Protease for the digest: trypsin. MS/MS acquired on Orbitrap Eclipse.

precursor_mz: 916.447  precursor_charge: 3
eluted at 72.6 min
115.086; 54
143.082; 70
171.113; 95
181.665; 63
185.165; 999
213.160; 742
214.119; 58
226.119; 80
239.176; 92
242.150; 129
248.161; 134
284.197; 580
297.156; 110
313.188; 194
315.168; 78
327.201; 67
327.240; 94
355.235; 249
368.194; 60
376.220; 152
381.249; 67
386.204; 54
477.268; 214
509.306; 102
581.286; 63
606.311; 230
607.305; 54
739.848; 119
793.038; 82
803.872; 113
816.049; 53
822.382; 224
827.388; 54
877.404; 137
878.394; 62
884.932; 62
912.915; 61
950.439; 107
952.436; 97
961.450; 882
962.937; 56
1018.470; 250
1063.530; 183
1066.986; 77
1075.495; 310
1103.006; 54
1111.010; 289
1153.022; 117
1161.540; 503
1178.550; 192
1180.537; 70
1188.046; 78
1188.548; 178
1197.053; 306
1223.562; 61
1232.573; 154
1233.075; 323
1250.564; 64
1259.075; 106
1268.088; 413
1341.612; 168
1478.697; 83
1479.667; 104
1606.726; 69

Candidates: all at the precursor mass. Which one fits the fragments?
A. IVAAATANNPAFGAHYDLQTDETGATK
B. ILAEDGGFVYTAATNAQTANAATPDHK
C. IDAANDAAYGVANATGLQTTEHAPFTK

A.

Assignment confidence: 99%
Marked peaks: 115.086 = int(AA-CO); 143.082 = int(AA); 171.113 = int(VA); 185.165 = a2; 213.160 = b2; 214.119 = int(AAA); 242.150 = int(LQ); 248.161 = y2; 284.197 = b3; 313.188 = int(VAAA); 315.168 = int(AAAT); 327.240 = a4; 355.235 = b4; 376.220 = y4; 477.268 = y5; 509.306 = b6-H2O; 581.286 = int(PAFGAH); 606.311 = y6; 739.848 = y13(2+); 803.872 = y15(2+); 822.382 = y8; 877.404 = y16(2+); 912.915 = y17(2+); 950.439 = y9; 952.436 = y18-H2O(2+); 961.450 = y18(2+); 1018.470 = y19(2+); 1063.530 = y10; 1066.986 = y20-NH3(2+); 1075.495 = y20(2+); 1111.010 = y21(2+); 1153.022 = y22-NH3(2+); 1161.540 = y22(2+); 1178.550 = y11; 1188.046 = y23-H2O(2+); 1188.548 = y23-NH3(2+); 1197.053 = y23(2+); 1223.562 = y24-H2O(2+); 1232.573 = y24(2+); 1233.075 = y24(2+) M+1; 1259.075 = y25-H2O(2+); 1268.088 = y25(2+); 1341.612 = y12; 1478.697 = y13; 1606.726 = y15